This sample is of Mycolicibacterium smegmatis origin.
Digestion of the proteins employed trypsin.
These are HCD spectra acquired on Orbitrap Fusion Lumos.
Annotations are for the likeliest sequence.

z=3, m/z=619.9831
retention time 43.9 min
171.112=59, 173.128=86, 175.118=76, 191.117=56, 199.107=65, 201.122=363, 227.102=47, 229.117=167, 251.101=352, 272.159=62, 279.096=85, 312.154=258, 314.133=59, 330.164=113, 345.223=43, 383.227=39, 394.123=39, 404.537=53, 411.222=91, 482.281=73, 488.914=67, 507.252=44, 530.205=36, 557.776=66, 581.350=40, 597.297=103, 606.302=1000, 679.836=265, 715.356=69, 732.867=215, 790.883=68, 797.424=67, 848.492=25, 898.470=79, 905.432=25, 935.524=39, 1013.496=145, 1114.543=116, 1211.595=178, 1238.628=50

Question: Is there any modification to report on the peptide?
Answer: Nope.

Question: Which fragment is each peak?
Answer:
y11++: 606.302
a2+: 201.122
y12++: 679.836
b3-H2O+: 312.154
y11+: 1211.595
b2+: 229.117
y9+: 1013.496
y10+: 1114.543
b3+: 330.164
y11-H2O++: 597.297
b4-H2O+: 411.222
y8+: 898.470
y1+: 175.118
y4+: 482.281
y13++: 715.356
y7+: 797.424
y10++: 557.776
internal PT: 199.107
internal TVA: 272.159
internal VA: 171.112
internal PTD: 314.133
y9++: 507.252
y3+: 345.223
y5+: 581.350
internal PTDTD: 530.205

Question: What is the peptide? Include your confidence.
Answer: {"DLTVAFPTDTDTVHAVR": "99%"}

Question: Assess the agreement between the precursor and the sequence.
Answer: m/z (calc) = 619.9829; error = +0.3 ppm.

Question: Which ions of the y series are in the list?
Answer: y1, y3, y4, y5, y7, y8, y9, y10, y11, y12 and y13.